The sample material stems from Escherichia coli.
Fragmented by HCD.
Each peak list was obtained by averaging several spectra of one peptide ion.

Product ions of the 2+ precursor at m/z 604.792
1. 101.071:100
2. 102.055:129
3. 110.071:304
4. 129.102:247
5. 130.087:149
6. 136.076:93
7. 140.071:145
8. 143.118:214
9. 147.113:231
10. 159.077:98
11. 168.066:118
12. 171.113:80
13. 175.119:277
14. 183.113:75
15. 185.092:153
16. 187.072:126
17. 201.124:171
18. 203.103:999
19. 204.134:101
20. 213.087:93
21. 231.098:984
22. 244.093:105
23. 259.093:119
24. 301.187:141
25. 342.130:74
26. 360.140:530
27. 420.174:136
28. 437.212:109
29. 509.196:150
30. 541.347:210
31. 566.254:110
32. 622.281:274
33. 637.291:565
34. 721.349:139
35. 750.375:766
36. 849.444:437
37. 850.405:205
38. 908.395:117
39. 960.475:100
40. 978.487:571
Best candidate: TEEVIAENPGK and a sodium ion in place of a proton (+21.982 Da), position not fixed by the fragments [99%]
Taxon: Escherichia coli
Peak labels:
102.055  immonium E
129.102  y1-18
130.087  y1-17
147.113  y1
203.103  a2
204.134  y2
213.087  b2-18
231.098  b2
259.093  internal-EE
301.187  y3
342.130  b3-18
360.140  b3
566.254  y5
637.291  y6
750.375  y7
849.444  y8
908.395  b8
960.475  y9-18
978.487  y9